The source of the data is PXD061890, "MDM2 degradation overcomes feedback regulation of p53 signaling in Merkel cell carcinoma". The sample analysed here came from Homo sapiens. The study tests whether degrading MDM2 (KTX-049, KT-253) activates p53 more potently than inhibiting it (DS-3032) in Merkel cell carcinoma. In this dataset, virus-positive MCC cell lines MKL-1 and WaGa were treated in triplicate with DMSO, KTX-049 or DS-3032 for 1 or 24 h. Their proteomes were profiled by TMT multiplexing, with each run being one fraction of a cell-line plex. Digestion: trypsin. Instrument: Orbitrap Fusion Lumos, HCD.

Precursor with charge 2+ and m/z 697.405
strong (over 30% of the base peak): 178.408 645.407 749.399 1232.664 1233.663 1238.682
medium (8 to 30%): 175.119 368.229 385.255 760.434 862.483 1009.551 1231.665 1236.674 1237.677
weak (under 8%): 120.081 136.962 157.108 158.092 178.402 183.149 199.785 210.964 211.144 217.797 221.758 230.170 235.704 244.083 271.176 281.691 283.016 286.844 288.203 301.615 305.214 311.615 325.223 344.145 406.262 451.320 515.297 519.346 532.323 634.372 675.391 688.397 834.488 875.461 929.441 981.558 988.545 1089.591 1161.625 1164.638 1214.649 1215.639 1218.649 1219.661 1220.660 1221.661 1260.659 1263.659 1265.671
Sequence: (tmtpro)-TLDDLFPLR
Confidence in the match: 0.99
Molecular formula: C58[13C]7H105N13[15N]2O18
Share of listed intensity explained: 41%
Source protein: 5'-3' exoribonuclease 1 (XRN1, Q8IZH2)
Precursor neutral mass: 1392.795 Da
Residues whose order the peaks leave open: none
Fragment ions: immonium F (120.081), y1-H2O (157.108), y1-NH3 (158.092), y1 (175.119), y2-NH3 (271.176), y2 (288.203), cleaved tag (305.214), LDD internal (344.145), y3-NH3 (368.229), y3 (385.255), b1 (406.262), y4-NH3 (515.297), b2 (519.346), y4 (532.323), b3 (634.372), y5 (645.407), p-H2O 2+ (688.397), b4 (749.399), y6 (760.434), a5 (834.488), b5 (862.483), y7 (875.461), a6 (981.558), y8 (988.545), b6 (1009.551)